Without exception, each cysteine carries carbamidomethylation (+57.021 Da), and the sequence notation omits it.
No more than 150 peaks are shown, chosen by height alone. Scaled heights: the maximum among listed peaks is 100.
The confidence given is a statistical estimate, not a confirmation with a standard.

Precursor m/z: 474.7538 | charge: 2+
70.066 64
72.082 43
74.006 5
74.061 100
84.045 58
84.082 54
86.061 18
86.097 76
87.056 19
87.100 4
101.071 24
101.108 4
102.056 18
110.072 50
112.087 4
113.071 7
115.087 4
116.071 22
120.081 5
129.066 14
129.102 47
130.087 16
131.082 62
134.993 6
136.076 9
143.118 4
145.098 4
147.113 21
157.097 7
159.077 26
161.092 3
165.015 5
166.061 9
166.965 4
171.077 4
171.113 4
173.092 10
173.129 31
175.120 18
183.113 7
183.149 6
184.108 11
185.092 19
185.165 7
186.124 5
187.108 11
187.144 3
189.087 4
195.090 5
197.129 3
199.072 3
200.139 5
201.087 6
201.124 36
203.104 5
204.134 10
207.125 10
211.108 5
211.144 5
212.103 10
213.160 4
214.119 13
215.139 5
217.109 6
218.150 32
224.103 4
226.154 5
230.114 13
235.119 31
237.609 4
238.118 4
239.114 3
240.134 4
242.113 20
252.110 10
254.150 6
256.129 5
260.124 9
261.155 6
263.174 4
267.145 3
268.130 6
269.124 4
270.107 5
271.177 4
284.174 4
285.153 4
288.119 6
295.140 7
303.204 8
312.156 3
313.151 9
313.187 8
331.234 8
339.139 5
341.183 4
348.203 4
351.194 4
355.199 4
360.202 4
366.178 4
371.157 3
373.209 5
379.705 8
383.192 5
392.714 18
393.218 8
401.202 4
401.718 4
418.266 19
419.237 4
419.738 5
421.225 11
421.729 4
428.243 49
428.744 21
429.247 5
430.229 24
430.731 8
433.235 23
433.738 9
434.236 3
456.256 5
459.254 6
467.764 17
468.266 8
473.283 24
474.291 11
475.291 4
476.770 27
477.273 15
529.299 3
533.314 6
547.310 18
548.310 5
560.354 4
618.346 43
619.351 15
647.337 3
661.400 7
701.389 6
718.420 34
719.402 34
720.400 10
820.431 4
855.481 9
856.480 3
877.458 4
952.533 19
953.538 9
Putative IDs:
  AGTTAESLAK (secure, 99%)
Modified residues: none
Formula: C39H69N11O16
Monoisotopic mass: 947.4924 Da
Precursor mass error: +0.7 ppm
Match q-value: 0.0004
Ions assigned: 74.061 imm(T), 84.045 imm(E-H2O), 84.082 imm(K-NH3), 86.097 imm(L/I), 87.100 imm(L/I) isotope, 101.071 a2, 101.108 imm(K), 102.056 imm(E), 129.066 b2, 129.102 y1-H2O, 130.087 y1-NH3, 147.113 y1, 200.139 y2-H2O, 201.124 y2-NH3, 212.103 b3-H2O, 218.150 y2, 230.114 b3, 242.113 int GTT-H2O, 260.124 int GTT, 270.107 int AES-H2O, 288.119 int AES, 313.151 b4-H2O, 331.234 y3, 351.194 y7-H2O 2+, 360.202 y7 2+, 401.202 int AESL, 401.718 y8-H2O 2+, 418.266 y4, 430.229 y9-H2O 2+, 430.731 y9-H2O 2+ isotope, 529.299 y5-H2O, 547.310 y5, 548.310 y5 isotope, 618.346 y6, 619.351 y6 isotope, 701.389 y7-H2O, 877.458 y9

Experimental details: Protein cleavage by trypsin. How were the spectra acquired? On Q Exactive HF, using HCD.